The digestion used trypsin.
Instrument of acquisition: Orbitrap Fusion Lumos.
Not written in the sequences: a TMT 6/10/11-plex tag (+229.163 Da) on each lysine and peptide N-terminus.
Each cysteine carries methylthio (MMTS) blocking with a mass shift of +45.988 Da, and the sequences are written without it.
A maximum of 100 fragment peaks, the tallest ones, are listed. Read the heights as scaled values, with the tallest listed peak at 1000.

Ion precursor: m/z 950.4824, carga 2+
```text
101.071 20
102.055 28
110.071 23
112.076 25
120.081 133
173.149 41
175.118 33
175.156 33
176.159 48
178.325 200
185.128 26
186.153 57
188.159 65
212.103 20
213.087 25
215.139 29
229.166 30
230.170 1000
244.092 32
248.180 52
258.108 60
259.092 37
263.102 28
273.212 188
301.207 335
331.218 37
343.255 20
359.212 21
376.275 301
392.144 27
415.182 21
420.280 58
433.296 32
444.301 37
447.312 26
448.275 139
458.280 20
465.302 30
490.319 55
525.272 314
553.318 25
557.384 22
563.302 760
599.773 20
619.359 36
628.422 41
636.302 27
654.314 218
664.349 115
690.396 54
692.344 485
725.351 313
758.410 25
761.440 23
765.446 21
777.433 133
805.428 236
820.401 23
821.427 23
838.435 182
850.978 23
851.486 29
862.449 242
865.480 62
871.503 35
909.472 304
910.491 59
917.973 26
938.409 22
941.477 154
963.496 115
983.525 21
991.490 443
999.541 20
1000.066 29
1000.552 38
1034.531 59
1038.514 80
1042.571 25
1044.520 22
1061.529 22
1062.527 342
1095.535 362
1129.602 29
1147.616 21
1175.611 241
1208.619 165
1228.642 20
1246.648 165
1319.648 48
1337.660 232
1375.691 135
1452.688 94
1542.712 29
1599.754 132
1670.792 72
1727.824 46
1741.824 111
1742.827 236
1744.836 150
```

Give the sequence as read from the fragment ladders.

For the precursor at m/z 950.4824 in charge state 2+, the neutral mass is 1898.950 Da.

y series from the C-terminal end, starting value H2O + H+ (19.018):
y1 376.275: +357.257 = K(+229.16)
y2 525.272: +148.997 = C(+45.99)
y3 654.314: +129.042 = E
y4 725.351: +71.037 = A
y5 838.435: +113.084 = L/I
y6 909.472: +71.037 = A
y7 1038.514: +129.042 = E
y8 1095.535: +57.021 = G
y9 1208.619: +113.084 = L/I
y10 1337.660: +129.041 = E
y11 1452.688: +115.028 = perhaps D
y12 1599.754: +147.066 = F
From the final y ion to the full peptide (MH+): 300.20 = A with the terminal +229.16

Beginning at a proton (1.007), read the b ions from the N-terminus:
b1 301.207: +300.200 = A with the terminal +229.16
b2 448.275: +147.068 = F
b3 563.302: +115.027 = perhaps D
b4 692.344: +129.042 = E
b5 805.428: +113.084 = L/I
b6 862.449: +57.021 = G
b7 991.490: +129.041 = E
b8 1062.527: +71.037 = A
b9 1175.611: +113.084 = L/I
b10 1246.648: +71.037 = A
b11 1375.691: +129.043 = E
Gap between the last b ion and the whole peptide (MH+, less water): 506.26 = possibly C(+45.99) + K(+229.16) (order not shown)

So far the sequence reads AF[gap 115.027]ELGEALAECK, with masses in place of the unread parts. L stands for leucine or isoleucine, which have the same mass.

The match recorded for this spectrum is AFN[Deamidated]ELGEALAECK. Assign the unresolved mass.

N[Deamidated] weighs 115.027, for the gap of 115.027.
Its calculated mass is 1898.952 Da, and the precursor gives 1898.950.

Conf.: firm, 99%
Peak labels:
376.275: y1
525.272: y2
654.314: y3
725.351: y4
838.435: y5
909.472: y6
1038.514: y7
1095.535: y8
1208.619: y9
1337.660: y10
1452.688: y11
1599.754: y12
301.207: b1
448.275: b2
563.302: b3
692.344: b4
805.428: b5
862.449: b6
991.490: b7
1062.527: b8
1175.611: b9
1246.648: b10
1375.691: b11
636.302: y3-18
1319.648: y10-18
1044.520: b8-18
1228.642: b10-18
273.212: a1
420.280: a2
664.349: a4
777.433: a5
963.496: a7
1034.531: a8
1147.616: a9
941.477: parent-18^2
185.128: internal AL
258.108: internal GEA
263.102: internal FN[Deamidated]
392.144: internal FN[Deamidated]E
415.182: internal N[Deamidated]ELG
102.055: imm E
120.081: imm F
230.170: tag ion